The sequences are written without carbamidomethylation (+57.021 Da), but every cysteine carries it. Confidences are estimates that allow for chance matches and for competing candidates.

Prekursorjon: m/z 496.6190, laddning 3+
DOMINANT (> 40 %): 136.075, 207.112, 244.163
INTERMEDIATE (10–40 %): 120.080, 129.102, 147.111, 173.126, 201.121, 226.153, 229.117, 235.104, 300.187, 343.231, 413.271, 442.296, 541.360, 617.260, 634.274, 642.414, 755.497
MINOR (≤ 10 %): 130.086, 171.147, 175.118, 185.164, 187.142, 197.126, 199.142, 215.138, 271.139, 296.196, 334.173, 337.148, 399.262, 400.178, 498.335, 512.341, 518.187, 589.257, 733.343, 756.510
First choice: AYVENGVLTVVVPK
Match probability: 0.99
Alternatives: n/a
Modifications: none
Theoretical neutral mass: 1486.8395 Da
Share of listed intensity explained: 87%
Bonds covered: 10 of 13
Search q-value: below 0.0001
Observed mass: 1486.835 Da
Peak annotations:
129.10 y1-H2O
130.09 y1-NH3
136.08 immonium Y
147.11 y1
171.15 int(VV-CO)
173.13 int(TV-CO)
187.14 int(LT-CO)
197.13 int(VP)
199.14 int(VV)
201.12 int(TV)
207.11 a2
215.14 int(LT)
226.15 y2-H2O
229.12 int(VE)
235.10 b2
244.16 y2
271.14 int(NGV)
296.20 int(VVP)
300.19 int(TVV)
334.17 b3
343.23 y3
400.18 int(VENG)
413.27 int(VLTV)
442.30 y4
541.36 y5
634.27 b6
642.41 y6
733.34 b7
755.50 y7

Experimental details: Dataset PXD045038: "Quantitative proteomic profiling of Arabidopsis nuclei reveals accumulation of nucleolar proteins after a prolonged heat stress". The sample derives from Arabidopsis thaliana. The study asks how heat stress changes the nuclear proteome of Arabidopsis seedlings. Nuclei were isolated from 15-day-old Col-0 seedlings at 22 °C, after 37 °C for 4 h or 24 h, and after 24 h recovery at 22 °C, with three biological replicates each, and analysed by label-free quantification. Percoll-gradient nuclei isolation from seedlings; nuclear proteins stacked in SDS-PAGE gel, in-gel trypsin digestion; nanoAcquity nanoLC coupled to Q Exactive Plus, data-dependent acquisition, label-free XIC quantification (Proline). Recorded for this sample: strain: Col-0; material: seedling nuclei; time: 15-day-old seedlings; medium: MS medium with 1% sucrose; extract: nuclear protein extract. Proteins were subjected to digestion with trypsin. MS used: Q Exactive Plus.